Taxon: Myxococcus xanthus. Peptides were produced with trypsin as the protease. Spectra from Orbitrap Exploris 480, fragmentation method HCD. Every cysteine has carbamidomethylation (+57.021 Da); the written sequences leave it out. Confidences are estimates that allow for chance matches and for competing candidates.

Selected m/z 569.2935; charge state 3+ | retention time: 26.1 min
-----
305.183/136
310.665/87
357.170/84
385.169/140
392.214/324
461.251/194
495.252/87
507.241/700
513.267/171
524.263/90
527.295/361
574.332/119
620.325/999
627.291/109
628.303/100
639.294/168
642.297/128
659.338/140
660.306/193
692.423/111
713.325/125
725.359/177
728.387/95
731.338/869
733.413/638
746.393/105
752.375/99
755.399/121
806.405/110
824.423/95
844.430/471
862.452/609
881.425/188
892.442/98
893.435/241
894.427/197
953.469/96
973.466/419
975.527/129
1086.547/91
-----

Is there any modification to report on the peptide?
Nope.

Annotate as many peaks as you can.
305.183 = y3, 310.665 = y6^2, 357.170 = b7-H2O^2, 385.169 = int(PDTA), 392.214 = y4, 507.241 = y5, 620.325 = y6, 642.297 = b6-H2O, 660.306 = b6, 713.325 = b7-H2O, 731.338 = b7, 733.413 = y7, 844.430 = b8, 862.452 = y8, 973.466 = b9, 975.527 = y9, 1086.547 = b10

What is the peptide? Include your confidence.
* SMKPDTALEILDSTGK - 99%
Probably co-isolated: GRPLDEGVEIDFAMR/3 at m/z 568.95, with 524.263 = y4, 639.294 = y5, 725.359 = b7, 752.375 = y6, 824.423 = b8, 953.469 = b9